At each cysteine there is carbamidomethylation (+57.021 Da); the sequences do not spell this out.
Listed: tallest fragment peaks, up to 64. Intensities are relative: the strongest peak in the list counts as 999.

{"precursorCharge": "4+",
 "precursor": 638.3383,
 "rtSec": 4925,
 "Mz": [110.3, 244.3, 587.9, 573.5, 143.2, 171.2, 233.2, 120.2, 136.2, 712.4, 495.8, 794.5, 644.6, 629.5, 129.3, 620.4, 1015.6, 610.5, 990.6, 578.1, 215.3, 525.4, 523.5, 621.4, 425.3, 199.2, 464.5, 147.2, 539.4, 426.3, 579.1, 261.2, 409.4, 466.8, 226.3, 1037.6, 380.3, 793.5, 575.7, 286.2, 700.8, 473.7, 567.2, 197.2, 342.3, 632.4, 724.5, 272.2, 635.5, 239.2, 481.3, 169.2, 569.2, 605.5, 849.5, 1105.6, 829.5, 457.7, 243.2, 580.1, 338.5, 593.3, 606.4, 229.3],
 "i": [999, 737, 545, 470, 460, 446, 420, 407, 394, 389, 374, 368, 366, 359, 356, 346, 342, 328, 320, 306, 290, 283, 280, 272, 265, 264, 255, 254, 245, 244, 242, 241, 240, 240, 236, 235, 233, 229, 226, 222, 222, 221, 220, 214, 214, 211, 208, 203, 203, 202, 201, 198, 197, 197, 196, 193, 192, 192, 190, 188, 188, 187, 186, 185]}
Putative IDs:
#1 LEHTGLASHLDLLLSTHTFGYPK - 99%
Share of listed intensity explained: 38%
Measured neutral mass: 2549.324 Da
Assigned peaks: 110.3 = H immonium, 120.2 = F immonium, 136.2 = Y immonium, 147.2 = y1, 243.2 = b2, 244.3 = y2, 380.3 = b3, 425.3 = y7^2+, 473.7 = b9^2+, 481.3 = b4, 587.9 = b11^2+, 593.3 = y5-18, 610.5 = y16^3+, 632.4 = y11^2+, 635.5 = b12-18^2+, 644.6 = b12^2+, 700.8 = b13^2+, 712.4 = y6, 724.5 = y20^3+, 849.5 = y7, 1037.6 = y9

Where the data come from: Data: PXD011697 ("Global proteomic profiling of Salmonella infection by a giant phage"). Proteolysis: trypsin. Spectra from Orbitrap Fusion Lumos. Fragments were measured at unit resolution, so match them within 0.5 m/z.